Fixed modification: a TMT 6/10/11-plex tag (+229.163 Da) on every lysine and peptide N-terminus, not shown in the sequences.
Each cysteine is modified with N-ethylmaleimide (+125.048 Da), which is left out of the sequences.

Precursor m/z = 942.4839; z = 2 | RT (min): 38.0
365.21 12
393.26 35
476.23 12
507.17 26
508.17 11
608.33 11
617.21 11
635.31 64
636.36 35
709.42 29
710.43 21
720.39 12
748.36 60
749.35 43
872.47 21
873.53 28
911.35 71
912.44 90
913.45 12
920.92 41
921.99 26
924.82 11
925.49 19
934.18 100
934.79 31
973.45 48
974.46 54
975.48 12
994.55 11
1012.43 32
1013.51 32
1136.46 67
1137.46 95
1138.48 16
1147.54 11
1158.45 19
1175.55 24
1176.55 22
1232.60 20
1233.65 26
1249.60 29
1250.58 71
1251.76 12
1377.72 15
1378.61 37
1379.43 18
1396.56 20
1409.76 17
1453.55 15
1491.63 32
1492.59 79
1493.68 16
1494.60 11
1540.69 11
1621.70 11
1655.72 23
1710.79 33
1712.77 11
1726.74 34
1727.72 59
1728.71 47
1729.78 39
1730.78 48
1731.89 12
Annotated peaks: [(911.35, "b5"), (1136.46, "y10"), (635.31, "b3"), (748.36, "b4"), (973.45, "y9"), (1378.61, "b9-NH3"), (393.26, "b1"), (636.36, "b3 isotope"), (1012.43, "b6"), (1491.63, "y13"), (1249.60, "y11"), (709.42, "y7"), (507.17, "b2"), (1175.55, "b7"), (1176.55, "b7 isotope"), (872.47, "y8"), (1232.60, "b8"), (1158.45, "b7-NH3"), (1379.43, "b9-NH3 isotope"), (1377.72, "y12"), (365.21, "a1"), (720.39, "a4"), (508.17, "b2 isotope"), (994.55, "b6-H2O"), (1621.70, "b12-NH3"), (1147.54, "a7"), (617.21, "b3-H2O")]
Assignment: YNQLYTYGYGSVAR (firm)
Mods: only the fixed ones
Calculated monoisotopic mass: 1882.9417 Da
Precursor error: +6.2 ppm
Intensity explained: 39%
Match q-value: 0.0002
Protein: Galectin-3-binding protein (Lgals3bp, Q07797)
Protein positions: 433-446
Species: Mus musculus

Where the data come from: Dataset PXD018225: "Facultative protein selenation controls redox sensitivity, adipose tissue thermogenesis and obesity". Taxon: Mus musculus. Proteins were subjected to digestion with trypsin. MS/MS on LTQ Orbitrap Velos, fragmentation by CID. Fragments were measured at unit resolution, so match them within 0.5 m/z.